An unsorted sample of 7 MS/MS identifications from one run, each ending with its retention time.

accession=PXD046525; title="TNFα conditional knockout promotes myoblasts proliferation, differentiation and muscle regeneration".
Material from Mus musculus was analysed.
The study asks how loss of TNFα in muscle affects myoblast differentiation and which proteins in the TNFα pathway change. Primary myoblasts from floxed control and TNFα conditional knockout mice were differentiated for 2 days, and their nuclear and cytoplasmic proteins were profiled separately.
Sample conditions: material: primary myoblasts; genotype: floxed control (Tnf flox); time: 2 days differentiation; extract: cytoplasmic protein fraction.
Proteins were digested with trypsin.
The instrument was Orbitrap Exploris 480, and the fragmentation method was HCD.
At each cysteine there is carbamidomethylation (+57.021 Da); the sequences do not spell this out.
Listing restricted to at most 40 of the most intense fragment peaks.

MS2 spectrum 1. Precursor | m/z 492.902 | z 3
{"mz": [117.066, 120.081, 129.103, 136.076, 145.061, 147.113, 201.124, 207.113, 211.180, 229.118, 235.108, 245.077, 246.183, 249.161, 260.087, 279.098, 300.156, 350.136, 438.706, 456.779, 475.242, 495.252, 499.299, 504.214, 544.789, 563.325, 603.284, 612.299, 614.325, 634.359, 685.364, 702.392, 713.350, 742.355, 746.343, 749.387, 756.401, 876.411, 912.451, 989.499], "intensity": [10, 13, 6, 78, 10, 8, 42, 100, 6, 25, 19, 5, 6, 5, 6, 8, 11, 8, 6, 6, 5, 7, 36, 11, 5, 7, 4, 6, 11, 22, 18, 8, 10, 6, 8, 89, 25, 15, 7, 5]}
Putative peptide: SGDEVIYTHWNR
Estimated probability: 99%
Peak annotations:
y3: 475.242
y4: 612.299
y5: 713.350
y6: 876.411
y6^2: 438.706
y7: 989.499
y7^2: 495.252
y8^2: 544.789
b2: 145.061
b3: 260.087
b7-H2O: 746.343
a2: 117.066
Imm-Y: 136.076
Retention time: 33.5 min

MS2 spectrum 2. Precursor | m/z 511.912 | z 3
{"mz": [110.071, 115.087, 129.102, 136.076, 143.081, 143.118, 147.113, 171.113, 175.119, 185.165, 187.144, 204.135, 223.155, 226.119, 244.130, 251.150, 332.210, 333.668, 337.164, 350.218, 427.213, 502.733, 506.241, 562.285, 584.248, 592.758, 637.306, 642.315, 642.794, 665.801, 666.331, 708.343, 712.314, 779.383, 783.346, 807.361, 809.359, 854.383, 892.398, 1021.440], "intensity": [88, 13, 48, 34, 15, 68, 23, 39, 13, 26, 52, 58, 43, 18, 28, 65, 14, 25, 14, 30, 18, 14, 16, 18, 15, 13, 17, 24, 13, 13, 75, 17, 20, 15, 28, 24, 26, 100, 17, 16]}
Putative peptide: HLVYESDQN[Deamidated]KDGK
Estimated probability: 95%
Peak annotations:
y1: 147.113
y2: 204.135
y5: 562.285
y8: 892.398
y9: 1021.440
y10^2: 592.758
b2: 251.150
b3: 350.218
b5: 642.315
b11^2: 665.801
y1-H2O: 129.102
y6-NH3^2: 337.164
y10-NH3^2: 584.248
b3-H2O: 332.210
a2: 223.155
parent-NH3^3: 506.241
N[Deamidated]K internal: 244.130
Imm-H: 110.071
Imm-Y: 136.076
Retention time: 8.8 min

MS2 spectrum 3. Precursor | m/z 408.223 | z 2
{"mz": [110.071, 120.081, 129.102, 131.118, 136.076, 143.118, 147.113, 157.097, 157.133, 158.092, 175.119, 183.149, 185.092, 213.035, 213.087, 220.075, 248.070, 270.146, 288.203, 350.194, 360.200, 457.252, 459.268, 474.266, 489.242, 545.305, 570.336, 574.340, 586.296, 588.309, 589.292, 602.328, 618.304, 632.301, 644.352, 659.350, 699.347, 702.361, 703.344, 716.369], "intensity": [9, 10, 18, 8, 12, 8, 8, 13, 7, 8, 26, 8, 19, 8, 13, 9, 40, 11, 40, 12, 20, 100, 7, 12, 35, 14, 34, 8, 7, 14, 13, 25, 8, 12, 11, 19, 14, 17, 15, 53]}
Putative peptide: VGNAADIR
Estimated probability: 99%
Peak annotations:
y1: 175.119
y2: 288.203
y4: 474.266
y5: 545.305
y6: 659.350
y7: 716.369
b2: 157.097
y1-NH3: 158.092
y7-NH3: 699.347
a2: 129.102
Retention time: 10.8 min

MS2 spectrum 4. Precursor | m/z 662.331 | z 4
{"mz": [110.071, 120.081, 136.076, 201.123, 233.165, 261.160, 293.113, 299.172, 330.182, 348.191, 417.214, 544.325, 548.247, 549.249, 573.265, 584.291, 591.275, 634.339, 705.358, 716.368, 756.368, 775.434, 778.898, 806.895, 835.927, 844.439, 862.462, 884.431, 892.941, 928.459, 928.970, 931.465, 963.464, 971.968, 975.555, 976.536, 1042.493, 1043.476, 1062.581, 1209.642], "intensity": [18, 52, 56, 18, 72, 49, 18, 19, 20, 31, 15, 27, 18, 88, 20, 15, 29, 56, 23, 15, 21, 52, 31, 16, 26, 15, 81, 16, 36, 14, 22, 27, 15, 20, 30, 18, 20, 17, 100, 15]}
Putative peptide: QGLYELSANNFELHVSQGN[Deamidated]HFIK
Estimated probability: 95%
Peak annotations:
y4: 544.325
y5^2: 330.182
y6: 716.368
y7: 844.439
y8: 931.465
y10^2: 584.291
y12^2: 705.358
y13^2: 778.898
y14^2: 835.927
y15^2: 892.941
y16^2: 928.459
y17^2: 971.968
b3: 299.172
b5: 591.275
y15-NH3^2: 884.431
y17-NH3^2: 963.464
b5-H2O: 573.265
b19-NH3^2: 1043.476
LS internal: 201.123
FI-CO internal: 233.165
FI internal: 261.160
YE internal: 293.113
Imm-H: 110.071
Imm-F: 120.081
Imm-Y: 136.076
Retention time: 69.0 min

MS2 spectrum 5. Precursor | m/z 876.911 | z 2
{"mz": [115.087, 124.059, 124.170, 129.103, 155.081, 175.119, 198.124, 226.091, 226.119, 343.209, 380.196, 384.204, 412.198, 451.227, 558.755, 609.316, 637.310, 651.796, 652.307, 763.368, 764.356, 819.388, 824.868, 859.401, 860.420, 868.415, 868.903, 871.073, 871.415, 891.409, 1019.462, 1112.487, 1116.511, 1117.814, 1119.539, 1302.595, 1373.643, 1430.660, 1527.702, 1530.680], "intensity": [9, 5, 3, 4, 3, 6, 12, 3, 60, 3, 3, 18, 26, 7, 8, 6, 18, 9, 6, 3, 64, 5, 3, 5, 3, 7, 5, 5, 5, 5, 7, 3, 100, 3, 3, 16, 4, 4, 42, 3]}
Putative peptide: PQPGAWPGASCAETPAR
Estimated probability: 99%
Peak annotations:
y1: 175.119
y3: 343.209
y8: 891.409
y10: 1019.462
y11: 1116.511
y11^2: 558.755
y12: 1302.595
y12^2: 651.796
y13: 1373.643
y14: 1430.660
y15: 1527.702
y15^2: 764.356
b2: 226.119
b4: 380.196
b5: 451.227
b6: 637.310
y16-H2O^2: 819.388
a2: 198.124
a6: 609.316
PG internal: 155.081
PGAW internal: 412.198
Retention time: 34.1 min

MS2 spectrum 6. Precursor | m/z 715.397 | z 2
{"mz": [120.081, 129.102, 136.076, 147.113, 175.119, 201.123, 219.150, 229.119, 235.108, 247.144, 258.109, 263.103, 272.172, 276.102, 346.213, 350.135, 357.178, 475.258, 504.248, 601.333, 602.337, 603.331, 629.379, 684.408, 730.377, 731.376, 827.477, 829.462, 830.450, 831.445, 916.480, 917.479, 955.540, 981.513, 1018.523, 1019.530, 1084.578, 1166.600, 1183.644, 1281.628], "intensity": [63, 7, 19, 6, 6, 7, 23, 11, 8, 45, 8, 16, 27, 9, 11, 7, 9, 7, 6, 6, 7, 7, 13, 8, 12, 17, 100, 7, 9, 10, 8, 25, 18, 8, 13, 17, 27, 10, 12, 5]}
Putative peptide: VFVEQPTPFLPR
Estimated probability: 99%
Peak annotations:
y1: 175.119
y2: 272.172
y5: 629.379
y7: 827.477
y8: 955.540
y9: 1084.578
y10: 1183.644
b2: 247.144
b3: 346.213
b4: 475.258
a2: 219.150
VE-CO internal: 201.123
VE internal: 229.119
EQ internal: 258.109
VEQ internal: 357.178
FVEQ internal: 504.248
Imm-F: 120.081
Retention time: 68.7 min

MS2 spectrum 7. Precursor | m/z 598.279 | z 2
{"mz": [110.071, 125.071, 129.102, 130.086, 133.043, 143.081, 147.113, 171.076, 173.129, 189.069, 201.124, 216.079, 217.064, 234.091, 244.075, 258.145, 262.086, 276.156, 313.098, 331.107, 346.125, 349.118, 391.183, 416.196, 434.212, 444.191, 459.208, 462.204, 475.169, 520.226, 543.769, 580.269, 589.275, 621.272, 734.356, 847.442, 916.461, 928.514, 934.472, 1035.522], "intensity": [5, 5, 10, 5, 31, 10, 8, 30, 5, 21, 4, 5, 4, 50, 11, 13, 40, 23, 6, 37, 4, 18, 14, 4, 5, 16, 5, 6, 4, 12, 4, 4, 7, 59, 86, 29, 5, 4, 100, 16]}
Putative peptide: CTSIITEDEK
Estimated probability: 99%
Peak annotations:
y1: 147.113
y2: 276.156
y3: 391.183
y4: 520.226
y5: 621.272
y6: 734.356
y7: 847.442
y8: 934.472
y9: 1035.522
b2: 262.086
b3: 349.118
b4: 462.204
y1-H2O: 129.102
y1-NH3: 130.086
y2-H2O: 258.145
y8-H2O: 916.461
b2-H2O: 244.075
b3-H2O: 331.107
b4-H2O: 444.191
a1: 133.043
a2: 234.091
parent-H2O^2: 589.275
SI-CO internal: 173.129
SI internal: 201.124
TED internal: 346.125
ITED internal: 459.208
TEDE internal: 475.169
Retention time: 18.7 min